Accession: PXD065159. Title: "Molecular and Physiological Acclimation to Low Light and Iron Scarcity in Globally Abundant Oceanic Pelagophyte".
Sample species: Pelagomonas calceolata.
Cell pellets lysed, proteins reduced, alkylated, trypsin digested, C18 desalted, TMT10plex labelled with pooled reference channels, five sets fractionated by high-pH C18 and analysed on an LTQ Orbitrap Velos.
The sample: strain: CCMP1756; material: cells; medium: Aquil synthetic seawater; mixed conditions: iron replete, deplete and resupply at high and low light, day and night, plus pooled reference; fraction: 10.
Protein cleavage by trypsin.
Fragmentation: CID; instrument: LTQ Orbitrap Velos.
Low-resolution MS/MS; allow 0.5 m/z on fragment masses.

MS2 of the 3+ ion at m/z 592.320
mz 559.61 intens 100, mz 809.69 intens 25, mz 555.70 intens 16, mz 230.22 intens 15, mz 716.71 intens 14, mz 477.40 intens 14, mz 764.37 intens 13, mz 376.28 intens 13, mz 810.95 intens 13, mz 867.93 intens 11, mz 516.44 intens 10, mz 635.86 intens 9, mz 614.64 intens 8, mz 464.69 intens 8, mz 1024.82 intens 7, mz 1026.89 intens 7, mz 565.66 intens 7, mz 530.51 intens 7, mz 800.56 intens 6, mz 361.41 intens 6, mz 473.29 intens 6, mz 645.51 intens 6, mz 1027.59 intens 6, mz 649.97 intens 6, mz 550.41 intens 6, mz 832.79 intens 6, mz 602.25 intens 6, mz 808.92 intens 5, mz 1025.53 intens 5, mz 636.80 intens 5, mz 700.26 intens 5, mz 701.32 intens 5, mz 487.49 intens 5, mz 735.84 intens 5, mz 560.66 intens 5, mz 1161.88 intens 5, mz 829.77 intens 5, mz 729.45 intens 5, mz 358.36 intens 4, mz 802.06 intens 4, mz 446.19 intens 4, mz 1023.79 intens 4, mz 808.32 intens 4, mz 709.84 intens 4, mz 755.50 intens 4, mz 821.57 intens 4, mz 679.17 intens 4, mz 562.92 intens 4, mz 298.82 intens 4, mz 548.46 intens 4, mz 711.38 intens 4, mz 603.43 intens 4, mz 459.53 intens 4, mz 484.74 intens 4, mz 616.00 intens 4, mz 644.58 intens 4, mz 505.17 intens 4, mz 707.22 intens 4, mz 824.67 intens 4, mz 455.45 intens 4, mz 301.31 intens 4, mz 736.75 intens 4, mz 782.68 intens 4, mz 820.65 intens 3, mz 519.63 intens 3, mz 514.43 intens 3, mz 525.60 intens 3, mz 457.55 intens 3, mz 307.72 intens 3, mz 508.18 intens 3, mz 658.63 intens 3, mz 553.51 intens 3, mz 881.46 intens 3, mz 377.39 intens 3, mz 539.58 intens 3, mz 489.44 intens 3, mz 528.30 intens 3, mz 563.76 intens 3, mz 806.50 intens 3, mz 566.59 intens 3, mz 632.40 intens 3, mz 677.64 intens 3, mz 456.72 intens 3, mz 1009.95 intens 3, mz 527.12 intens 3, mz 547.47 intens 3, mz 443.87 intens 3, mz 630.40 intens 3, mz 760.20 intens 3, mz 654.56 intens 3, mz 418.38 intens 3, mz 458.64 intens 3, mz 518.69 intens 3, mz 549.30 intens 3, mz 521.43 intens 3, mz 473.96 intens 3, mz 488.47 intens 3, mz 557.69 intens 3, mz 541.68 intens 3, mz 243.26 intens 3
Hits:
1. [+229.1629]-SGITGALGC[+57.0215]DHTK[+229.1629] - 0.99
Calculated monoisotopic mass: 1773.9449 Da | Share of listed intensity explained: 12% | Bonds covered: 7 of 12 | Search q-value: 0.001 | Protein: Annexin (PCAL00307_LOCUS8273, A0A7S4E6L5) | Position in protein: 74-86 | Order not fixed by the main ion series: S1-I3, T4-G5, L7-C9
Peaks accounted for: 376.28 (y1), 477.40 (y2), 614.64 (y3), 729.45 (y4), 487.49 (b3), 645.51 (b5), 716.71 (b6), 635.86 (y10-H2O²⁺), 377.39 (y1 isotope)